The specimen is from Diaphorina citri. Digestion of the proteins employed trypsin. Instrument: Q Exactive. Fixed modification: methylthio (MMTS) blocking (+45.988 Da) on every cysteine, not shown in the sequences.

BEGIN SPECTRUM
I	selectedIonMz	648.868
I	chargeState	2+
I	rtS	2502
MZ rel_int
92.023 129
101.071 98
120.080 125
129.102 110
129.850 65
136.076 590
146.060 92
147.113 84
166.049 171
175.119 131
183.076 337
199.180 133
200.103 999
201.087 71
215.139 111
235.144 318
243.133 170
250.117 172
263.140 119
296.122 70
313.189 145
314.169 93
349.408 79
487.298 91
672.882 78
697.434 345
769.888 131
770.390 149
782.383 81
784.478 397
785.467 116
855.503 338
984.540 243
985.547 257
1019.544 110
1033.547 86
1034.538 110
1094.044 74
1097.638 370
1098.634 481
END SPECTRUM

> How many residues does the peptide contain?
Length: 12 residues.

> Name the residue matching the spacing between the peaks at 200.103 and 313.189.
The observed gap, 113.086, agrees with the residue mass of leucine or isoleucine (L/I), 113.084.

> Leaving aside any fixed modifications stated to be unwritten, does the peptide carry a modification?
The answer is no.

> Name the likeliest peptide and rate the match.
AQLEASPLAQLR
Estimated confidence: almost certain, 99%

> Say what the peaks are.
y1: 175.119
y4: 487.298
y6: 697.434
y8: 855.503
y9: 984.540
y10: 1097.638
b2: 200.103
b3: 313.189
b2-NH3: 183.076
internal EA: 201.087
internal LE-CO: 215.139
internal LE: 243.133
internal LEA: 314.169
imm. Q: 101.071
y9 M+1: 985.547
y10 M+1: 1098.634